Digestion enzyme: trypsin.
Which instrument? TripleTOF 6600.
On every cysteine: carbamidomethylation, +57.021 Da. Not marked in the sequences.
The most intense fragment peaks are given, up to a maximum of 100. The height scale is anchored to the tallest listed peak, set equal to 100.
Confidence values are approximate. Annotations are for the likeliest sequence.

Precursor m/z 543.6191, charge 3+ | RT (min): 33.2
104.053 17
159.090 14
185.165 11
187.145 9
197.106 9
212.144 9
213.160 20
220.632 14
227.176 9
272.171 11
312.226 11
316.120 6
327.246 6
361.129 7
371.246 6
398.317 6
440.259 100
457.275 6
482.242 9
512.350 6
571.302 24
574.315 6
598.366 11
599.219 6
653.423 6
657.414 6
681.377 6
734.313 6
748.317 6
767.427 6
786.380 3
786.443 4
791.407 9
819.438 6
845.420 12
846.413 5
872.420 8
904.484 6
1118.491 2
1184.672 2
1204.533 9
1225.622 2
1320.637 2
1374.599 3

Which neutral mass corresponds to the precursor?
The calculation (m/z − 1.00728) × 3 returns 1627.835 Da.

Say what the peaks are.
104.053 -> imm. M; 159.090 -> imm. W; 185.165 -> a_2; 213.160 -> b_2; 220.632 -> y_4^2+; 272.171 -> y_2; 312.226 -> b_3; 440.259 -> y_4; 512.350 -> b_5; 571.302 -> y_5; 767.427 -> b_8-H2O; 1204.533 -> y_11

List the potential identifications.
IVVLSSADSWMPAPR
ID confidence: 99%
Other candidates: n/a